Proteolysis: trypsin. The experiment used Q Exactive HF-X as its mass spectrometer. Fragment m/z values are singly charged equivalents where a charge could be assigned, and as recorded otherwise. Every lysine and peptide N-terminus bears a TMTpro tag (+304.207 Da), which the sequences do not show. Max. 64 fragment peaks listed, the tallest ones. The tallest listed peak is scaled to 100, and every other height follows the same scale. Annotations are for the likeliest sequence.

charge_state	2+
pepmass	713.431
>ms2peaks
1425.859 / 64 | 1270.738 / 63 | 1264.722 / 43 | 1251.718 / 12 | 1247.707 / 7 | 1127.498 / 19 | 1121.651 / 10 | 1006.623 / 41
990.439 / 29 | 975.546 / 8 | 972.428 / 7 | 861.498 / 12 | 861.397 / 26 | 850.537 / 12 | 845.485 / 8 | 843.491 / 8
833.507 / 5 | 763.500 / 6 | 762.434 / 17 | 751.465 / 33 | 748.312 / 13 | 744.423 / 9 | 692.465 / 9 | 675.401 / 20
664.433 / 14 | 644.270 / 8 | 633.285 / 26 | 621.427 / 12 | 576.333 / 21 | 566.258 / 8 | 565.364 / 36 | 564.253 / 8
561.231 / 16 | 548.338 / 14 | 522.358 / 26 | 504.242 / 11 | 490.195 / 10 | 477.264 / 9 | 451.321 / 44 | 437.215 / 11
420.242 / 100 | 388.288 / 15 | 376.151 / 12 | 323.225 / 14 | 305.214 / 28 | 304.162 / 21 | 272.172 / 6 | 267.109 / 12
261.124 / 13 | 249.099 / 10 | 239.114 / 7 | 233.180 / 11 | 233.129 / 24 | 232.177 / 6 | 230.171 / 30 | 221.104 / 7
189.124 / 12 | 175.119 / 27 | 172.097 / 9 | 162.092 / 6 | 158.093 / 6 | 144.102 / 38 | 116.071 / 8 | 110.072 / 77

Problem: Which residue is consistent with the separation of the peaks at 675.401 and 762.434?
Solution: The gap equals 87.033 and corresponds to serine (S), which has a residue mass of 87.032.

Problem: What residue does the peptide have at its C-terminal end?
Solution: K = lysine.

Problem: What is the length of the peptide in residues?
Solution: Residues: 8.

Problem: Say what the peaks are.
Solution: 451.32 y1 +K | 565.36 y2 +N | 664.43 y3 +V | 751.47 y4 +S | 850.54 y5 +V | 1006.62 y7 +GV | 420.24 b1 +D | 477.26 b2 +G | 576.33 b3 +V | 675.40 b4 +V | 762.43 b5 +S | 861.50 b6 +V | 975.55 b7 +N | 833.51 y5-NH3 | 744.42 b5-H2O | 843.49 b6-H2O | 548.34 a3 | 1425.86 precursor | 305.21 intact tag

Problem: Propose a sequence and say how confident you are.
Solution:
1. DGVVSVNK [99%]

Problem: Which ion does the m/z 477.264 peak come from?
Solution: The signal at m/z 477.264 corresponds to b2, namely the first 2 residues (DG), charge 1+.

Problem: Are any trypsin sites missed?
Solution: No site was missed.